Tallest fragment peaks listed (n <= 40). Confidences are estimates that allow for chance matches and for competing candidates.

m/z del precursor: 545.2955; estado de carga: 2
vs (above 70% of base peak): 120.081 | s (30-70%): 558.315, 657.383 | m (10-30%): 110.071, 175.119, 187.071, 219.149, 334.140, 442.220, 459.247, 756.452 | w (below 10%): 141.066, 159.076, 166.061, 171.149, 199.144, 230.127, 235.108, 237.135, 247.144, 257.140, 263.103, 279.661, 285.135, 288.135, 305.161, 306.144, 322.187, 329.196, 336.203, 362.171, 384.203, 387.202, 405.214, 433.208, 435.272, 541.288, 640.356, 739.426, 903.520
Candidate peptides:
  ADFVVVHFR (prob. 0.99)
Molecular formula: C52H76N14O12 | Theoretical neutral mass: 1088.5767 Da | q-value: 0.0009
Peak assignments:
120.08 → imm F
657.38 → y5
558.32 → y4
756.45 → y6
459.25 → y3
334.14 → b3
442.22 → y3-NH3
175.12 → y1
219.15 → internal FV-CO
110.07 → imm H
187.07 → b2
336.20 → internal VVH
322.19 → y2
235.11 → internal DF-CO
903.52 → y7
159.08 → a2
237.14 → internal VH
285.14 → internal HF
263.10 → internal DF
247.14 → internal FV
171.15 → internal VV-CO
640.36 → y5-NH3
541.29 → y4-NH3
305.16 → y2-NH3
433.21 → b4
199.14 → internal VV
257.14 → internal HF-CO
362.17 → internal DFV
405.21 → a4
279.66 → y4^2
739.43 → y6-NH3
384.20 → internal VHF
329.20 → y5^2
435.27 → internal VVVH
306.14 → a3

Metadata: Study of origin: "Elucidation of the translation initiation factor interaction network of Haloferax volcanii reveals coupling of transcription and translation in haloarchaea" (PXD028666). The sample derives from Haloferax volcanii. Sample details: material: cytoplasmic extract, nickel affinity eluate; extract: His6-tag co-affinity isolation, tryptic digest. Digested with trypsin. Instrument = LTQ Orbitrap Velos; fragmentation = HCD.